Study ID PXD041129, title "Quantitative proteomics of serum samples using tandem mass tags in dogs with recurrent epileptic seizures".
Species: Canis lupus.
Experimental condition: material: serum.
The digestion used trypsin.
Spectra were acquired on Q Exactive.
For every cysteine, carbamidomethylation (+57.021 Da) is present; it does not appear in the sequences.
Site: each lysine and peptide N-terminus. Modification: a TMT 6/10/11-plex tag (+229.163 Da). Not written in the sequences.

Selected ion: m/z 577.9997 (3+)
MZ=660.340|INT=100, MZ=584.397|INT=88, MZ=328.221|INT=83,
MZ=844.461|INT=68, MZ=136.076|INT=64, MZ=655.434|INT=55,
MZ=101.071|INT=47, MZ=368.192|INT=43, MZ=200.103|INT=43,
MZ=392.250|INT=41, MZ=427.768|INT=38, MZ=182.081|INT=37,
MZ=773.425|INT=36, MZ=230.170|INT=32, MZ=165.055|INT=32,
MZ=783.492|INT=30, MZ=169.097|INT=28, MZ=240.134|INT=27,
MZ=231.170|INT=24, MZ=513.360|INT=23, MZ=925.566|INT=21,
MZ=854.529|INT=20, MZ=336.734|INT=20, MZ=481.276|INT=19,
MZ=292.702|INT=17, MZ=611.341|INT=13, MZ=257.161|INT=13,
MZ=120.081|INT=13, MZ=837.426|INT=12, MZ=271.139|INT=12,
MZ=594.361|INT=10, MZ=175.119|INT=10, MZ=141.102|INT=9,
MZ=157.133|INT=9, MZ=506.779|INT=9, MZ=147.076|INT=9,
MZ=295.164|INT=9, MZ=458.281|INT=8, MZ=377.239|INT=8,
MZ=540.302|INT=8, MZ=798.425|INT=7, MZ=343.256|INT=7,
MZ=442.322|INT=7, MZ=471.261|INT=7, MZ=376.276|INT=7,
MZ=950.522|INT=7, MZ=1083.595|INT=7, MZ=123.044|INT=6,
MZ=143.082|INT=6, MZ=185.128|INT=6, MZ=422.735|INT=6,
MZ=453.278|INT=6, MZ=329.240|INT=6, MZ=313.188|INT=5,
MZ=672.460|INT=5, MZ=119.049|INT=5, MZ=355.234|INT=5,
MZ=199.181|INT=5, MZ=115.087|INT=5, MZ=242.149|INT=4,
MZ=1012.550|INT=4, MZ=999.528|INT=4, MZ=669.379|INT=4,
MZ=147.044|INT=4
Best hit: VESDIAPAAQLLIY
Confidence in the match: 90%
Not ruled out: -
Modified residues: only the fixed ones
Theoretical neutral mass: 1730.9657 Da
Precursor mass error: +6.6 ppm
Share of listed intensity explained: 41%
Bond coverage: 9 of 13
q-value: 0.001
Neutral mass: 1730.977 Da
Peptide ends: one end was not made by the enzyme
Residues the ladder does not order: S3-D4, P7-A8, Q10-L12
Fragment annotation:
MZ=660.340|INT=100 = b4, MZ=584.397|INT=88 = unknown, MZ=328.221|INT=83 = unknown,
MZ=844.461|INT=68 = b6, MZ=136.076|INT=64 = imm(Y), MZ=655.434|INT=55 = unknown,
MZ=101.071|INT=47 = imm(Q), MZ=368.192|INT=43 = int. PAAQ, MZ=200.103|INT=43 = unknown,
MZ=392.250|INT=41 = unknown, MZ=427.768|INT=38 = unknown, MZ=182.081|INT=37 = y1,
MZ=773.425|INT=36 = b5, MZ=230.170|INT=32 = intact tag, MZ=165.055|INT=32 = unknown,
MZ=783.492|INT=30 = unknown, MZ=169.097|INT=28 = unknown, MZ=240.134|INT=27 = int. APA,
MZ=231.170|INT=24 = unknown, MZ=513.360|INT=23 = unknown, MZ=925.566|INT=21 = unknown,
MZ=854.529|INT=20 = unknown, MZ=336.734|INT=20 = unknown, MZ=481.276|INT=19 = int. PAAQL,
MZ=292.702|INT=17 = unknown, MZ=611.341|INT=13 = unknown, MZ=257.161|INT=13 = unknown,
MZ=120.081|INT=13 = unknown, MZ=837.426|INT=12 = unknown, MZ=271.139|INT=12 = int. AAQ,
MZ=594.361|INT=10 = int. PAAQLL, MZ=175.119|INT=10 = unknown, MZ=141.102|INT=9 = unknown,
MZ=157.133|INT=9 = unknown, MZ=506.779|INT=9 = unknown, MZ=147.076|INT=9 = unknown,
MZ=295.164|INT=9 = y2, MZ=458.281|INT=8 = b2, MZ=377.239|INT=8 = unknown,
MZ=540.302|INT=8 = unknown, MZ=798.425|INT=7 = unknown, MZ=343.256|INT=7 = unknown,
MZ=442.322|INT=7 = unknown, MZ=471.261|INT=7 = unknown, MZ=376.276|INT=7 = unknown,
MZ=950.522|INT=7 = unknown, MZ=1083.595|INT=7 = b9, MZ=123.044|INT=6 = unknown,
MZ=143.082|INT=6 = unknown, MZ=185.128|INT=6 = unknown, MZ=422.735|INT=6 = unknown,
MZ=453.278|INT=6 = unknown, MZ=329.240|INT=6 = b1, MZ=313.188|INT=5 = int. AQL,
MZ=672.460|INT=5 = unknown, MZ=119.049|INT=5 = unknown, MZ=355.234|INT=5 = int. QLL,
MZ=199.181|INT=5 = unknown, MZ=115.087|INT=5 = unknown, MZ=242.149|INT=4 = unknown,
MZ=1012.550|INT=4 = b8, MZ=999.528|INT=4 = unknown, MZ=669.379|INT=4 = unknown,
MZ=147.044|INT=4 = unknown